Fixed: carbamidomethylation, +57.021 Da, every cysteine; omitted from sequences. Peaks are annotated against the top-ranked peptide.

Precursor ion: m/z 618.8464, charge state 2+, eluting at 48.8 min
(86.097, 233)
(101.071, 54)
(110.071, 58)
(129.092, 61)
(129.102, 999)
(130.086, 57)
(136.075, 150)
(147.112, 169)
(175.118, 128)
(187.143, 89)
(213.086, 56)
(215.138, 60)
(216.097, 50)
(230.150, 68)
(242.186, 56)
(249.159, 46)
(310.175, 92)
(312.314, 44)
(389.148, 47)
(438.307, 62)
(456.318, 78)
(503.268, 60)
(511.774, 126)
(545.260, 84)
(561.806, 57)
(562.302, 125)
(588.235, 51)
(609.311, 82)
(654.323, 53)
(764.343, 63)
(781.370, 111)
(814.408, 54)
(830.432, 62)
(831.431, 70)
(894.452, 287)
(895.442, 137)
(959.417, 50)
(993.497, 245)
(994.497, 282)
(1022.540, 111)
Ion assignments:
- y_1, 147.112
- y_2, 310.175
- y_6, 781.370
- y_7, 894.452
- y_8, 1022.540
- y_8^2, 511.774
- y_9^2, 562.302
- b_2, 215.138
- b_4, 456.318
- y_1-18, 129.102
- y_1-17, 130.086
- y_6-17, 764.343
- y_8-17^2, 503.268
- b_4-18, 438.307
- a_2, 187.143
- imm L/I, 86.097
- imm Q, 101.071
- imm Y, 136.075
Match: LTKLQDDIYK [99%]
Modified residues: none
Monoisotopic mass: 1235.6762 Da
Error: +1.7 ppm
Bond coverage: 6 of 9
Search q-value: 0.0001
From protein: Acetyl-coenzyme A carboxylase carboxyl transferase subunit alpha (accA, A0ABM5LZV7)
Protein positions: 43-52
Protein's organism: Bacillus atrophaeus
Observed mass: 1235.678 Da
Stretches of unproven order: Q5-I8

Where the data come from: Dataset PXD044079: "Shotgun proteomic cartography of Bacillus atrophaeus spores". Sample source (organism): Bacillus atrophaeus ATCC 9372. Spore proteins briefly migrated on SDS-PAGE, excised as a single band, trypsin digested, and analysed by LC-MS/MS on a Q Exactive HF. Experimental condition: strain: ATCC 9372; material: spores; extract: SDS-PAGE single band, trypsin digest. Digestion enzyme: trypsin. Instrument of acquisition: Q Exactive HF.